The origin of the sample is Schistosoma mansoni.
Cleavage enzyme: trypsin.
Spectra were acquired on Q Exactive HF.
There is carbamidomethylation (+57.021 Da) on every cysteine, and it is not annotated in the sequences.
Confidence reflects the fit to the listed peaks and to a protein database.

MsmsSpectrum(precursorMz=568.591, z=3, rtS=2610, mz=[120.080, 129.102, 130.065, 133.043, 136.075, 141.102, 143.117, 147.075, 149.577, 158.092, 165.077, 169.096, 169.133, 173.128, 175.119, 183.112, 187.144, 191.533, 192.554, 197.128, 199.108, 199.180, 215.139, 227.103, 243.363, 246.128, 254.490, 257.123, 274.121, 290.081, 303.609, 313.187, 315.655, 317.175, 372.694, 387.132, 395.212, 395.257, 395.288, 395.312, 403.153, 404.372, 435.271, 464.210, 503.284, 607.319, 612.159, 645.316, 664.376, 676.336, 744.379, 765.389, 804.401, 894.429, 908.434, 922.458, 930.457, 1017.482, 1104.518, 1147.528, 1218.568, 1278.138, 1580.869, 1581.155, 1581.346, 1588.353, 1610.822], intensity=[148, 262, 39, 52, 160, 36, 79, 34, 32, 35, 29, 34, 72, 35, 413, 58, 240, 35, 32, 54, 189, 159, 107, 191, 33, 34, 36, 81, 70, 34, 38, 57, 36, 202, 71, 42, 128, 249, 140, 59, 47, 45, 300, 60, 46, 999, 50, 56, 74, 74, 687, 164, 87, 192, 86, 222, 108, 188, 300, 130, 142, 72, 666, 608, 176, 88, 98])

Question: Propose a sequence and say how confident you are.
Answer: VPECNSSWHGDFIR, 0.99

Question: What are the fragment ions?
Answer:
mz,ion
607.319,y(5)
744.379,y(6)
175.119,y(1)
435.271,y(3)
1104.518,y(9)
1017.482,y(8)
120.080,imm(F)
1218.568,y(10)
930.457,y(7)
169.133,a(2)
372.694,y(6)++
197.128,b(2)
133.043,imm(C(cam))
387.132,internal PEC
158.092,y(1)-NH3

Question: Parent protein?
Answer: Acetyltransferase component of pyruvate dehydrogenase complex (A0A5K4EZ50), residues 340 to 353; number of other genes with the same peptide: 1.